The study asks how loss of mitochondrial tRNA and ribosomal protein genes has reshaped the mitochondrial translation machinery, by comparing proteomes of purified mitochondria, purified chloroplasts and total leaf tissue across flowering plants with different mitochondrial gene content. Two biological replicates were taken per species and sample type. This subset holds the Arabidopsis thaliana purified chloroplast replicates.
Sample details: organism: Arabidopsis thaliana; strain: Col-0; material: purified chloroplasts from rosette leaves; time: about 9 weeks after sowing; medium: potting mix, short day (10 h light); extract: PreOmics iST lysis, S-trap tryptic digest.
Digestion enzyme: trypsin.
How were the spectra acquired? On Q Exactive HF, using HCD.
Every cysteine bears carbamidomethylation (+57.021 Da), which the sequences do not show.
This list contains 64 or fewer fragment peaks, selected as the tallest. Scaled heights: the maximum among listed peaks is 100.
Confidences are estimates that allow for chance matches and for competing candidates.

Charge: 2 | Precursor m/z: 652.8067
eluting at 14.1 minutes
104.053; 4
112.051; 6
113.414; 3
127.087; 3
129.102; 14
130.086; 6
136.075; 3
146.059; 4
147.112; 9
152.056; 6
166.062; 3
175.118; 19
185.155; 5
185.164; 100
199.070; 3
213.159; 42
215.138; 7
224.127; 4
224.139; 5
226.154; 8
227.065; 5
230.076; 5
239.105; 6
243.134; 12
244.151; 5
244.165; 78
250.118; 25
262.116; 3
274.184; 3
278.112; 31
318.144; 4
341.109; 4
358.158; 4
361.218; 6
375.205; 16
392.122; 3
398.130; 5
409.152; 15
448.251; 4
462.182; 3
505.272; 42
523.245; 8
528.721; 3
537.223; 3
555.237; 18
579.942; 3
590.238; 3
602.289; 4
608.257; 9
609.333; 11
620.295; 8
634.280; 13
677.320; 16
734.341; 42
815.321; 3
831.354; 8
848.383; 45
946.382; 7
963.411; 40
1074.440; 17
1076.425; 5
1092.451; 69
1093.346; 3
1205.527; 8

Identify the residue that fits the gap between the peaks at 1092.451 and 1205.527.
The difference is 113.076, which corresponds to leucine or isoleucine (L/I), residue mass 113.084.

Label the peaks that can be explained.
y1 175.118
y2 274.184
y3 361.218
y4 448.251
y5 505.272
y6 620.295
y7 677.320
y8 734.341
y9 848.383
y10 963.411
y11 1092.451
y12 1205.527
b2 213.159
y6-H2O 602.289
y9-NH3 831.354
y10-NH3 946.382
y11-H2O 1074.440
a2 185.164
internal-LE-CO 215.138
internal-DN 230.076
internal-LE 243.134
internal-LED 358.158

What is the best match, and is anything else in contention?
VLEDNGGDGSSVR, 0.99

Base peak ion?
m/z 185.164 = a2; the first 2 residues (VL), charge 1+, minus CO.

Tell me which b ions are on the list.
b2.

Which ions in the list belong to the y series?
y1, y2, y3, y4, y5, y6, y7, y8, y9, y10, y11 and y12.